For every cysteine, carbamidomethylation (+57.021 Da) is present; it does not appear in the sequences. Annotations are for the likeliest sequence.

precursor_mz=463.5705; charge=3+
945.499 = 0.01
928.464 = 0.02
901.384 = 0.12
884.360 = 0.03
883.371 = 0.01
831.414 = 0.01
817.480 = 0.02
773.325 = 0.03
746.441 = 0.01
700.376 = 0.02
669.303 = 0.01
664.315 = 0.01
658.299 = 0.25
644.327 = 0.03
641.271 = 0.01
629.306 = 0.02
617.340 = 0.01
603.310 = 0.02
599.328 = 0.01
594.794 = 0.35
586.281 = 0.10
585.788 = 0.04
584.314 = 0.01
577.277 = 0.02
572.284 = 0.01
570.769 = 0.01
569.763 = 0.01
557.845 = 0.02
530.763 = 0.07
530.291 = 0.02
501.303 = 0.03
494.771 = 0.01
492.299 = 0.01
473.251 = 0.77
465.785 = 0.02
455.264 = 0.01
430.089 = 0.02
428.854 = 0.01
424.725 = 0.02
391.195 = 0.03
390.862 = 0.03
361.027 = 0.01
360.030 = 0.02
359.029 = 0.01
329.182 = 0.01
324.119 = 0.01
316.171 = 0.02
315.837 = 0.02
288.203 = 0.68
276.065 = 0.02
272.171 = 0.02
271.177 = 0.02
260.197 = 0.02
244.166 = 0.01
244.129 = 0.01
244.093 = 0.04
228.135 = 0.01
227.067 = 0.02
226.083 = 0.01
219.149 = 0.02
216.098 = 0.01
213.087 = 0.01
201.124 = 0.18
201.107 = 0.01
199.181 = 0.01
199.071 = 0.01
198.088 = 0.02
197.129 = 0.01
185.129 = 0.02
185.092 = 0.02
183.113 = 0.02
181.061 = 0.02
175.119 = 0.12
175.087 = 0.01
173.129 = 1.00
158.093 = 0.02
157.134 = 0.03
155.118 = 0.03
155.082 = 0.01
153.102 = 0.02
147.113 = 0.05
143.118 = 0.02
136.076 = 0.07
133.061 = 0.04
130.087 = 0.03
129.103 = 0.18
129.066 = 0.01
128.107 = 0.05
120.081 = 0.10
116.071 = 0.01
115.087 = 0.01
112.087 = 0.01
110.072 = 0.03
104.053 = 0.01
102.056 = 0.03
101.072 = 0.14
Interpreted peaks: 175.119 -> y1 +R, 288.203 -> y2 +L, 424.725 -> y7 2+, 945.499 -> y8 +P, 473.251 -> y8 2+, 530.763 -> y9 2+ +D, 594.794 -> y10 2+ +Q, 644.327 -> y11 2+ +V, 201.124 -> b2 +TV, 329.182 -> b3 +Q, 158.093 -> y1-NH3, 271.177 -> y2-NH3, 599.328 -> y5-NH3, 700.376 -> y6-NH3, 831.414 -> y7-NH3, 928.464 -> y8-NH3, 585.788 -> y10-H2O 2+, 586.281 -> y10-NH3 2+, 183.113 -> b2-H2O, 173.129 -> a2, 185.092 -> internal DP-CO, 213.087 -> internal DP, 216.098 -> internal QD-CO, 228.135 -> internal VQ, 244.093 -> internal QD, 658.299 -> internal PMTGRD, 101.072 -> Imm-Q, 104.053 -> Imm-M, 112.087 -> Imm-R-NH3
Plausible peptides:
1. TVQDPMTGRDLR - firm
Chemical formula: C56H97N19O20S | Calculated mass: 1387.6878 Da | Precursor error: +1.3 ppm | Matched intensity: 71% | Species: Homo sapiens | Observed mass: 1387.690 Da | Residues the ladder does not order: M6-D10

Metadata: Taxonomy: Homo sapiens. Experimental condition: strain: K562; material: nuclear fraction; extract: total protein; method: nanoLC-MS/MS Q Exactive Plus, data-dependent. Digestion enzyme: trypsin. Precursors were fragmented using HCD.